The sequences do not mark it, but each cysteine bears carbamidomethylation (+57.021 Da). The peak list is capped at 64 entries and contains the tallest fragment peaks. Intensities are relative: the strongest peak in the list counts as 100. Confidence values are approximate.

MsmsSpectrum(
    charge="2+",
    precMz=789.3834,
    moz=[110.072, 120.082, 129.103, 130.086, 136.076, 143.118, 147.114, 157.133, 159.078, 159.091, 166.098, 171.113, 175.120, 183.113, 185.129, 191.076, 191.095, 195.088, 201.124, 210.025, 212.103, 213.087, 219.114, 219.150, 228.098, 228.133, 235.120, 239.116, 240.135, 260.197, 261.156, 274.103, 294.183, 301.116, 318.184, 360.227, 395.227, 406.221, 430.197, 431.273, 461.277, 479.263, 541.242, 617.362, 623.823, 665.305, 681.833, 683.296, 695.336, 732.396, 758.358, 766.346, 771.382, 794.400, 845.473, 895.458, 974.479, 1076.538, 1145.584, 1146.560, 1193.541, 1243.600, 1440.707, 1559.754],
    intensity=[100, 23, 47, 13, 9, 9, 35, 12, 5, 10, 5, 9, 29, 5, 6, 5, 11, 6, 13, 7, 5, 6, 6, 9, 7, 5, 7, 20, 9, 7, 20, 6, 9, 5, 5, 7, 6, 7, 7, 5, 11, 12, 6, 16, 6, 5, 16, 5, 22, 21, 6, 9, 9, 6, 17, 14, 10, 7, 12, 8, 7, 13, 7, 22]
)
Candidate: HTDDTITVGDQTFK, highly likely
Mods: none | Molecular formula: C67H104N18O26 | Theoretical neutral mass: 1576.7369 Da | Bond coverage: 8 of 13 | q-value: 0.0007 | From protein: Glyceraldehyde-3-phosphate dehydrogenase 2 (gap2, A0ABY3Z951) | Position in protein: 61-74 | Taxon: Streptomyces rimosus | Precursor neutral mass: 1576.752 Da | Stretches of unproven order: D3-I6, G9-Q11
Marked peaks: y1 147.114, y2 294.183, y3 395.227, y6 695.336, y7 794.400, y8 895.458, y13 1440.707, b2 239.116, b6 683.296, y1-H2O 129.103, y1-NH3 130.086, b6-H2O 665.305, b7-H2O 766.346, internal GDQ 301.116, immonium H 110.072, immonium F 120.082

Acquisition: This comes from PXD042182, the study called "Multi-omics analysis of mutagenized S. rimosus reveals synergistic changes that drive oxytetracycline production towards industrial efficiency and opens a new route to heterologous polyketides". The sample material stems from Streptomyces rimosus subsp. rimosus. Recorded for this sample: material: cells. Protein cleavage by trypsin. Instrument: Q Exactive HF. The software merged each recognised isotope cluster into one peak at charge 1.